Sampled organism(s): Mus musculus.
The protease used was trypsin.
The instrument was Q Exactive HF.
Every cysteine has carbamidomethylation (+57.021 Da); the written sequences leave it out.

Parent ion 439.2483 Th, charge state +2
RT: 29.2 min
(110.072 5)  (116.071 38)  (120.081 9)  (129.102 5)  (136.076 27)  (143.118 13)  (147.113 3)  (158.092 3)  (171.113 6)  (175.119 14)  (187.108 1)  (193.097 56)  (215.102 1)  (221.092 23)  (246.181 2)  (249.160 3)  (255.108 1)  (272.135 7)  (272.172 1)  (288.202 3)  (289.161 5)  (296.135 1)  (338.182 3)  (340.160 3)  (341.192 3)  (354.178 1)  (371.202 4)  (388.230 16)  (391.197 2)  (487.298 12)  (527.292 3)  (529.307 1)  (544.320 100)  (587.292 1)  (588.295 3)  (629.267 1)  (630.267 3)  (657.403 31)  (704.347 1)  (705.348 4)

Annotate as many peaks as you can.
y1 +R 175.119, y2 +N 289.161, y3 +V 388.230, y4 +V 487.298, y5 +G 544.320, y6 +I 657.403, b2 +GY 221.092, b4 +IG 391.197, y1-NH3 158.092, y2-NH3 272.135, y3-NH3 371.202, y5-NH3 527.292, a2 193.097, internal-IG-CO 143.118, internal-IG 171.113, imm(Y) 136.076

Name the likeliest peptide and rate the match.
GYIGVVNR
Reliability: confident
Not ruled out: none in contention

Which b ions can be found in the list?
b2 and b4.